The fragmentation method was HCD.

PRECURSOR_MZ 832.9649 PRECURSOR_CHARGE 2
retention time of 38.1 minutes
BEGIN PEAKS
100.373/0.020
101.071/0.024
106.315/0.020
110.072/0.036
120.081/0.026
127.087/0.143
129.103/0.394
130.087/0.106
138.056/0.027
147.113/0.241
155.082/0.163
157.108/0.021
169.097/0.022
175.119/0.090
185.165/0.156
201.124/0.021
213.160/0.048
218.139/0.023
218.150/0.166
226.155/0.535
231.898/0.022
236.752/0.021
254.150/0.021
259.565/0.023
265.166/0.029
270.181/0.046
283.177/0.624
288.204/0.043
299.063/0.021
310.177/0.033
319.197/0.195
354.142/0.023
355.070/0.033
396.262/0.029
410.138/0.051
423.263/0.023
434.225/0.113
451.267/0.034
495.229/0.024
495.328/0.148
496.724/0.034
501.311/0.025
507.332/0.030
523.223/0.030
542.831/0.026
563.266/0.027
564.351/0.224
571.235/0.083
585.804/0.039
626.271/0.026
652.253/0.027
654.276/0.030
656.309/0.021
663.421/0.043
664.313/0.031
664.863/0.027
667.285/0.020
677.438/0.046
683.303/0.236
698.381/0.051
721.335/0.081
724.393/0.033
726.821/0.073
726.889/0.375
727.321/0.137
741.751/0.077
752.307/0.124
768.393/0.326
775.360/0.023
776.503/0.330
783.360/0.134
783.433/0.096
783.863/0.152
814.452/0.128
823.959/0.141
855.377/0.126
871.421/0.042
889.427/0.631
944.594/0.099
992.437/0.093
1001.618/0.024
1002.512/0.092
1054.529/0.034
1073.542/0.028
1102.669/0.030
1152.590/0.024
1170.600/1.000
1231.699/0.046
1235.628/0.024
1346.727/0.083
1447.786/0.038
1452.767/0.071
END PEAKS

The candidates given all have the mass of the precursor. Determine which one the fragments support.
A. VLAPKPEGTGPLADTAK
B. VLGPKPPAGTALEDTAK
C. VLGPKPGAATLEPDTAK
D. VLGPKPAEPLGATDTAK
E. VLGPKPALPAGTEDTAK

E
Matches among the b and y ions: 12 for A, 20 for B, 18 for C, 20 for D and 29 for E.

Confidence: firm
Ions assigned: 127.087 -> internal-GP-CO, 129.103 -> y1-H2O, 130.087 -> y1-NH3, 147.113 -> y1, 155.082 -> internal-GP, 169.097 -> internal-PA, 185.165 -> a2, 201.124 -> y2-NH3, 213.160 -> b2, 218.150 -> y2, 226.155 -> internal-PK, 270.181 -> b3, 283.177 -> internal-GPK, 319.197 -> y3, 396.262 -> internal-LGPK, 434.225 -> y4, 495.328 -> b5, 501.311 -> b11 2+, 507.332 -> internal-PKPAL, 542.831 -> b12-H2O 2+, 563.266 -> y5, 571.235 -> internal-PAGTED, 585.804 -> y12 2+, 663.421 -> b7, 664.313 -> y6, 664.863 -> b14-H2O 2+, 698.381 -> y14 2+, 721.335 -> y7, 724.393 -> b15 2+, 726.889 -> y15 2+, 776.503 -> b8, 783.433 -> y16 2+, 823.959 -> parent-H2O 2+, 871.421 -> y9-H2O, 889.427 -> y9, 944.594 -> b10, 1001.618 -> b11, 1002.512 -> y10, 1073.542 -> y11, 1102.669 -> b12, 1152.590 -> y12-H2O, 1170.600 -> y12, 1231.699 -> b13, 1346.727 -> b14, 1447.786 -> b15, 1452.767 -> y15